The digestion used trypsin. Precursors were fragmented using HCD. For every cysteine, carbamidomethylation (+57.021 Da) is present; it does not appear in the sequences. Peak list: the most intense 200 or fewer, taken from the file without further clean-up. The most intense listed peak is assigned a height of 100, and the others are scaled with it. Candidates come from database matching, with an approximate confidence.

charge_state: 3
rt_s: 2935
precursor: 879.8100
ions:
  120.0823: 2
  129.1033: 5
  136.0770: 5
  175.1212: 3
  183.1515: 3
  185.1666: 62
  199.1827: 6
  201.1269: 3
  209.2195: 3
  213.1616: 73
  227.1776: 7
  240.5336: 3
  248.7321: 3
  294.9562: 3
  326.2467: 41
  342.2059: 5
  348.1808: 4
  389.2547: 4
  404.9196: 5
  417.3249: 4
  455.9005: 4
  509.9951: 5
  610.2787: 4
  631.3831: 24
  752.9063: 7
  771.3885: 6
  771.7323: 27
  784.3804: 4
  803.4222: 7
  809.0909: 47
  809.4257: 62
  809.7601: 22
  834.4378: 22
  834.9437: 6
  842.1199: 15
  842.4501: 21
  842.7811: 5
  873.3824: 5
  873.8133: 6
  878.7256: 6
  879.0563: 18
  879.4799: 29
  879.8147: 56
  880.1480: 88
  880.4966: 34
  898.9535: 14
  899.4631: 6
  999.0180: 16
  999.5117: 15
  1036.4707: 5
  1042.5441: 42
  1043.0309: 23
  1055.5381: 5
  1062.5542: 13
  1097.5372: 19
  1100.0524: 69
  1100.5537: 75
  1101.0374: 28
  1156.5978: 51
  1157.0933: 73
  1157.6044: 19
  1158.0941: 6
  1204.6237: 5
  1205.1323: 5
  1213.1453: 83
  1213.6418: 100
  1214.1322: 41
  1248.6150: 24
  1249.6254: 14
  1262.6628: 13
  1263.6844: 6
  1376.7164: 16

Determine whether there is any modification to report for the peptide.
The answer is no.

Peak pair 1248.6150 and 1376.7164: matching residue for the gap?
Measured gap 128.1014 versus residue mass 128.0950: a match to lysine (K).

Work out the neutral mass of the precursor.
The m/z less the proton mass (1.00728), all multiplied by 3, is 2636.408 Da.

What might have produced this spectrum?
IVLLDSSLEYKKGESQTDIEITR
Match probability: 99%

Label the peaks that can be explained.
175.1212 -> y1 | 389.2547 -> y3 | 631.3831 -> y5 | 1062.5542 -> y9 | 1248.6150 -> y11 | 1376.7164 -> y12 | 752.9063 -> y13^2 | 834.4378 -> y14^2 | 898.9535 -> y15^2 | 999.0180 -> y17^2 | 1042.5441 -> y18^2 | 1100.0524 -> y19^2 | 1156.5978 -> y20^2 | 1213.1453 -> y21^2 | 809.0909 -> y21^3 | 1262.6628 -> y22^2 | 842.1199 -> y22^3 | 213.1616 -> b2 | 326.2467 -> b3 | 1204.6237 -> y21-NH3^2 | 185.1666 -> a2 | 873.8133 -> prec-H2O^3 | 879.8147 -> prec^3 | 199.1827 -> int LL-CO | 201.1269 -> int SL | 227.1776 -> int LL | 342.2059 -> int LLD | 136.0770 -> Imm-Y | 809.4257 -> y21^3 13C | 809.7601 -> y21^3 13C2 | 834.9437 -> y14^2 13C | 842.4501 -> y22^3 13C | 842.7811 -> y22^3 13C2 | 880.1480 -> prec^3 13C | 899.4631 -> y15^2 13C | 999.5117 -> y17^2 13C | 1100.5537 -> y19^2 13C | 1157.0933 -> y20^2 13C | 1157.6044 -> y20^2 13C2 | 1205.1323 -> y21-NH3^2 13C | 1213.6418 -> y21^2 13C | 1249.6254 -> y11 13C